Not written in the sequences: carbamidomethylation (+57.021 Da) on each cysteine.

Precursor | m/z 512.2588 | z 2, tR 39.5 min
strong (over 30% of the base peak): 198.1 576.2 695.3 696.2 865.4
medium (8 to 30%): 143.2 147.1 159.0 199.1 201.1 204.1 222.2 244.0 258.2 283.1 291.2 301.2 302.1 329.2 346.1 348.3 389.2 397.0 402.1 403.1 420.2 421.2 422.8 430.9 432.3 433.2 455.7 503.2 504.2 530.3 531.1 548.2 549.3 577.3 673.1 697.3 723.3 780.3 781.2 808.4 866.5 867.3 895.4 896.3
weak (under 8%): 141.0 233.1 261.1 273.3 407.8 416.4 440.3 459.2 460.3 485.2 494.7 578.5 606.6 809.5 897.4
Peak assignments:
| m/z | ion |
|---|---|
| 141.0 | b2-H2O |
| 147.1 | y1 |
| 159.0 | b2 |
| 198.1 | b3-H2O |
| 204.1 | y2 |
| 291.2 | y3 |
| 301.2 | a4 |
| 329.2 | b4 |
| 348.3 | y6^2+ |
| 420.2 | y4 |
| 421.2 | y4 isotope |
| 459.2 | b5-NH3 |
| 503.2 | precursor-H2O^2+ |
| 548.2 | y5 |
| 576.2 | a6 |
| 695.3 | y6 |
| 696.2 | y6 isotope |
| 808.4 | y7 |
| 809.5 | y7 isotope |
| 865.4 | y8 |
| 866.5 | y8 isotope |
Putative IDs:
  GTGLFQESGK: 0.99
PTMs: none; Chemical formula: C44H70N12O16; Precursor mass error: -0.2 ppm; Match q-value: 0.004; From protein: TRAP transporter solute receptor, TAXI family (HMPREF0389_00704, D6GPT1); Stretches of unproven order: G1-T2

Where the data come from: The sample analysed here came from Filifactor alocis. The sample: material: cells; medium: fastidious anaerobe agar; time: 3 days; extract: tryptic digest (PreOmics iST). Peptides were generated by digestion with trypsin. Acquisition details: instrument Orbitrap Fusion, fragmentation HCD. Fragment tolerance: 0.5 m/z.